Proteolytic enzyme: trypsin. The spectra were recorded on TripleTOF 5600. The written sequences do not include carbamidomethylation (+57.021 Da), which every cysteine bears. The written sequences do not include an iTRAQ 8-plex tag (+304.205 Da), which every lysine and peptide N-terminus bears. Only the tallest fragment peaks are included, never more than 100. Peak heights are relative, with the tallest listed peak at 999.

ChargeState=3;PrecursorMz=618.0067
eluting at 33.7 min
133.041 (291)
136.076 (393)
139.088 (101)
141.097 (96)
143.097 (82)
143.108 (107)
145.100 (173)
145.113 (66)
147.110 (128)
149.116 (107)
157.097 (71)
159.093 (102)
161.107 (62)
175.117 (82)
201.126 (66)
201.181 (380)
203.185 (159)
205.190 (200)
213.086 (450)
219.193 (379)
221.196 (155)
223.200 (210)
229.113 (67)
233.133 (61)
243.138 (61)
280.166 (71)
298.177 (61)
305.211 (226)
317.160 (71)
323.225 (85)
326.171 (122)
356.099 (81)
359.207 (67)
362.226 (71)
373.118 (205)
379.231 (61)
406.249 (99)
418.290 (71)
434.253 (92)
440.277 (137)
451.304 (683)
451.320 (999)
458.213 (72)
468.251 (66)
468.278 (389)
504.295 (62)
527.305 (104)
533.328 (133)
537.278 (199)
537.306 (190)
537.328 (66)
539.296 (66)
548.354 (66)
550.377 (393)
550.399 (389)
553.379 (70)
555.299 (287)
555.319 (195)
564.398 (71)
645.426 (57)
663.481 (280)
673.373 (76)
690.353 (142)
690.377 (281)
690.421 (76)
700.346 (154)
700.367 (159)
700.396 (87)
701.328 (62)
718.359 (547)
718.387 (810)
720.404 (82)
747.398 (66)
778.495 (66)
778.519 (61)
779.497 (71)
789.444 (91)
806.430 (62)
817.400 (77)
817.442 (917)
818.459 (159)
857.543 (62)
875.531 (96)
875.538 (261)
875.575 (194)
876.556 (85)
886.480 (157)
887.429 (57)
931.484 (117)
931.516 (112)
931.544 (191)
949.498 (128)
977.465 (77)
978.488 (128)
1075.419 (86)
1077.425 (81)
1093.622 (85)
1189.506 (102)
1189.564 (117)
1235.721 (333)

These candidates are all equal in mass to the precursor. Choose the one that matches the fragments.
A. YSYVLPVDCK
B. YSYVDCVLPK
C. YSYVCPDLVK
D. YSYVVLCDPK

C (YSYVCPDLVK).

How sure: 0.99
Annotated peaks: Imm-C(cam) 133.041 | Imm-Y 136.076 | tag ion 305.211 | internal-PDL 326.171 | internal-CPD 373.118 | a1 440.277 | y1 451.320 | b1 468.278 | a2 527.305 | b2-18 537.306 | y2 550.377 | b2 555.299 | y3 663.481 | a3 690.377 | b3-18 700.367 | b3 718.359 | y4 778.495 | a4 789.444 | b4 817.442 | y5-18 857.543 | y5 875.538 | b5 977.465 | b7 1189.564